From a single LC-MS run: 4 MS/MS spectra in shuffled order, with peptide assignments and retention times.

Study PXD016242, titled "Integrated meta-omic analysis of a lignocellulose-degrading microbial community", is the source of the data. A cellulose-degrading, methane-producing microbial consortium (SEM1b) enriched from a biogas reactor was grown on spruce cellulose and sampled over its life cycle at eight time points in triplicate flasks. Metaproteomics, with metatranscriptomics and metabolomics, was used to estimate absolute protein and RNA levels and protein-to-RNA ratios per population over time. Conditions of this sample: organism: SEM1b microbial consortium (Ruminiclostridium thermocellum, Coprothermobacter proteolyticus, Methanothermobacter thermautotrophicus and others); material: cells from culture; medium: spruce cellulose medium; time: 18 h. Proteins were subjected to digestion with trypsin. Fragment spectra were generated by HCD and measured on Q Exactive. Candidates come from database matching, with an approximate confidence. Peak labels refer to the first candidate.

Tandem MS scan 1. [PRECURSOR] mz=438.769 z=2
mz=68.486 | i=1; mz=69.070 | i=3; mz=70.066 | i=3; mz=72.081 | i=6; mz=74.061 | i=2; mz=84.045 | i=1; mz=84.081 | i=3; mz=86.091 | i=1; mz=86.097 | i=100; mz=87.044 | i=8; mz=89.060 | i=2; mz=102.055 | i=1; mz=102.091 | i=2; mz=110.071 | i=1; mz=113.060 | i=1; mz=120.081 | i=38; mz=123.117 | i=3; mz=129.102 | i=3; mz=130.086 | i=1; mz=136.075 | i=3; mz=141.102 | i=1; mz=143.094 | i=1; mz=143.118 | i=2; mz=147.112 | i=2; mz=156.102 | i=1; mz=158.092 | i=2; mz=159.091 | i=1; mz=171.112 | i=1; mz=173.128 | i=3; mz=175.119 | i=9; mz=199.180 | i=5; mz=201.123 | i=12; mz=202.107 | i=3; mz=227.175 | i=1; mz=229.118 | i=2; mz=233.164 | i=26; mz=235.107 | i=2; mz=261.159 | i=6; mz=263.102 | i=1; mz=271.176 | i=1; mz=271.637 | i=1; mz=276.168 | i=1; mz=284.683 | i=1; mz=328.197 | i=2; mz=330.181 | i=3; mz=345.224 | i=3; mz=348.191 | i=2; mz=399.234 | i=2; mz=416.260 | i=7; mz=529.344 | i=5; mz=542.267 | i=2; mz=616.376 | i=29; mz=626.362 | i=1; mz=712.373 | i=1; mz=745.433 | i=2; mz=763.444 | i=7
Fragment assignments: y1 (175.12), y3 (345.22), y4 (416.26), y5 (529.34), y6 (616.38), y7 (763.44), b2 (261.16), b3 (348.19), y1-NH3 (158.09), y2-NH3 (271.18), y3-NH3 (328.20), y4-NH3 (399.23), y7-H2O (745.43), b3-H2O (330.18), a2 (233.16), int. GL-CO (143.12), int. GL (171.11), int. SL-CO (173.13), int. SL (201.12), int. FS (235.11), L/I immonium (86.10), F immonium (120.08)
Proposed sequence: IFSLAGLR (99%)
Retention time: 26.0 min

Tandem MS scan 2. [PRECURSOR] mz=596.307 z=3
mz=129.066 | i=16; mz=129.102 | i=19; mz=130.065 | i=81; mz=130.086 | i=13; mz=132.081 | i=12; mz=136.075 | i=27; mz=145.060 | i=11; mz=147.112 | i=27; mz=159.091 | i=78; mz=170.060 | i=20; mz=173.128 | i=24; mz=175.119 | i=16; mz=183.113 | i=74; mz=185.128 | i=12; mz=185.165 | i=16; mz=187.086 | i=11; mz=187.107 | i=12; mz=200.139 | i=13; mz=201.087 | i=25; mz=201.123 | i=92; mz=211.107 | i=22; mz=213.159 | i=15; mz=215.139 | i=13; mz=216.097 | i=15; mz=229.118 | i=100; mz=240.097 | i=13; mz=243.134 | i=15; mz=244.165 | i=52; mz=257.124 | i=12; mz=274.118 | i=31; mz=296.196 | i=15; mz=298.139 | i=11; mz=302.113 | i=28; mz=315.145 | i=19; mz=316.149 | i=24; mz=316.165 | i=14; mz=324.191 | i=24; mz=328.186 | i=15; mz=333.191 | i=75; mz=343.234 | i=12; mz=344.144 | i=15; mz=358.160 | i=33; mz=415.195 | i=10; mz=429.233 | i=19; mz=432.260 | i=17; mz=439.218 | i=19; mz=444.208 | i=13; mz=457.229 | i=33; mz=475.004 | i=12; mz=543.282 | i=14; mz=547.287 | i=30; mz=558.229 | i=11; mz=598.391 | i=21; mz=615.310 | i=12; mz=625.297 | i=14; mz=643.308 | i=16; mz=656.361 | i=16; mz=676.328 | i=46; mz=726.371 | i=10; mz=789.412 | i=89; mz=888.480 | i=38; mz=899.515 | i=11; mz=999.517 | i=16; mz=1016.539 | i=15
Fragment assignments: y1 (147.11), y2 (333.19), y3 (432.26), y4 (547.29), y5 (676.33), y6 (789.41), y7 (888.48), y8 (1016.54), b2 (229.12), b4 (457.23), b5 (643.31), y1-H2O (129.10), y1-NH3 (130.09), y2-NH3 (316.17), y8-NH3 (999.52), b2-H2O (211.11), b3-H2O (324.19), b4-H2O (439.22), b5-H2O (625.30), a2 (201.12), a4 (429.23), a5 (615.31), int. VI-CO (185.17), int. VI (213.16), int. LE-CO (215.14), int. LE (243.13), int. QQ (257.12), int. DW-CO (274.12), int. DW (302.11), int. WQ (315.15), int. VID (328.19), int. EDV (344.14), int. LED (358.16), int. IDW (415.20), int. DWQQ (558.23), W immonium (159.09)
Proposed sequence: EVIDWQQVLEDVWK (99%)
Retention time: 63.0 min

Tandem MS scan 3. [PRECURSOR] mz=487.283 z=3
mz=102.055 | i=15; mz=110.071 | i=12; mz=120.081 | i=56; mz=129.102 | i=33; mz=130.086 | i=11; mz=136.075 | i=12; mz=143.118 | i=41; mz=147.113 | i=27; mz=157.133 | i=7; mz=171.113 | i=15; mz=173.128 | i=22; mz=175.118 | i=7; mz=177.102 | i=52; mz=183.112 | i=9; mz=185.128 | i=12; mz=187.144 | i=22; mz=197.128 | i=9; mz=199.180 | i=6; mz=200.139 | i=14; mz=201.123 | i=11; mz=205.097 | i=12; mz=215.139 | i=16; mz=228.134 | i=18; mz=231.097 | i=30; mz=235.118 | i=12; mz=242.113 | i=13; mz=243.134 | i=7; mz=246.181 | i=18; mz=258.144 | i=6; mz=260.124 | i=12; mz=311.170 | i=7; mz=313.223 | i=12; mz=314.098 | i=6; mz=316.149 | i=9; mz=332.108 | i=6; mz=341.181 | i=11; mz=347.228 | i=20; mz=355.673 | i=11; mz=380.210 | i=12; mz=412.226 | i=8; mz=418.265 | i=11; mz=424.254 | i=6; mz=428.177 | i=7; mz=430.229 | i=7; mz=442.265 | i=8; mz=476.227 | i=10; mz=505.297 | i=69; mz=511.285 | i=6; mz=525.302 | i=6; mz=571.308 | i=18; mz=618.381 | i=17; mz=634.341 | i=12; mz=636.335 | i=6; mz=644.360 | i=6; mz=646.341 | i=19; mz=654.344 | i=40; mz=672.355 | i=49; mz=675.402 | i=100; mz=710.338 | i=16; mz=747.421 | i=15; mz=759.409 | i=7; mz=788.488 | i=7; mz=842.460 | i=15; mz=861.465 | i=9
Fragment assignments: y1 (147.11), y2 (246.18), y3 (347.23), y4 (418.27), y5 (505.30), y6 (618.38), y7 (675.40), y8 (788.49), b2 (200.14), b3 (313.22), b4 (442.27), b5 (571.31), b6 (672.36), b8 (842.46), y1-H2O (129.10), y1-NH3 (130.09), y4-NH3++ (201.12), b2-NH3 (183.11), b4-H2O (424.25), b6-H2O (654.34), a6 (644.36), int. LG-CO (143.12), int. AI-CO (157.13), int. LG (171.11), int. AI (185.13), int. TL-CO (187.14), int. TL-H2O (197.13), int. TL (215.14), int. ET (231.10), int. SAT-H2O (242.11), int. IE (243.13), int. GIS (258.14), int. SAT (260.12), E immonium (102.06)
Proposed sequence: KAIEETLGISATVK (99%)
Retention time: 16.3 min

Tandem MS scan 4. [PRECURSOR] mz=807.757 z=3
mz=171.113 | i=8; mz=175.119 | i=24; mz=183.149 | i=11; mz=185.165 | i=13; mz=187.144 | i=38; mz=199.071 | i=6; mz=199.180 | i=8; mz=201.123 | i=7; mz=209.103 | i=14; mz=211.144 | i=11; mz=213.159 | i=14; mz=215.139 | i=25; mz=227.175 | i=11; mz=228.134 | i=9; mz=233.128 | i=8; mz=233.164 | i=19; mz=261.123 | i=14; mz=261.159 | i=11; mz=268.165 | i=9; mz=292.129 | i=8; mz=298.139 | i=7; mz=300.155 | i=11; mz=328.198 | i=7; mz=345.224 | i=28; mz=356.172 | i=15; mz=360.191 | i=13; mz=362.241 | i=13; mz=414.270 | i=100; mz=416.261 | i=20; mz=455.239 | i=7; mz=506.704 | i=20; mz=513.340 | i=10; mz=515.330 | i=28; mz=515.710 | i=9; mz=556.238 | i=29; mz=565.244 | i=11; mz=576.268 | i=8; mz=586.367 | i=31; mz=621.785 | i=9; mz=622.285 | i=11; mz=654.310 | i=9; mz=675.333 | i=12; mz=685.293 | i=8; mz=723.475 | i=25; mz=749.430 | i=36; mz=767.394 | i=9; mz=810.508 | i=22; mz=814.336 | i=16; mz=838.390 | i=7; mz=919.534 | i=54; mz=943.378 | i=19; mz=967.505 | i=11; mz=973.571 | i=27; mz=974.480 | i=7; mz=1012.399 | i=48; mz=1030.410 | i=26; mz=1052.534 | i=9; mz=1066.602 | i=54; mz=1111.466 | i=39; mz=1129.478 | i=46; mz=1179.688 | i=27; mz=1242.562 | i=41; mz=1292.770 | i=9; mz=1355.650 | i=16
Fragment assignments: y1 (175.12), y3 (345.22), y4 (416.26), y5 (515.33), y6 (586.37), y7 (749.43), y9 (919.53), y10 (1066.60), y11 (1179.69), y12 (1292.77), b2 (209.10), b3 (356.17), b4 (455.24), b6 (685.29), b7 (814.34), b8 (943.38), b9 (1030.41), b9++ (515.71), b10 (1129.48), b10++ (565.24), b11 (1242.56), b11++ (621.79), b12 (1355.65), y3-NH3 (328.20), b9-H2O (1012.40), b9-H2O++ (506.70), b10-H2O (1111.47), b10-H2O++ (556.24), int. LG (171.11), int. VI-CO (185.17), int. IL-CO (199.18), int. VI (213.16), int. IL (227.18), int. VAG (228.13), int. LF-CO (233.16), int. LF (261.16), int. GYA (292.13), b11++ isotope (622.29)
Proposed sequence: AHFVDDEESVILFLGYAVAGLR (99%)
Retention time: 64.7 min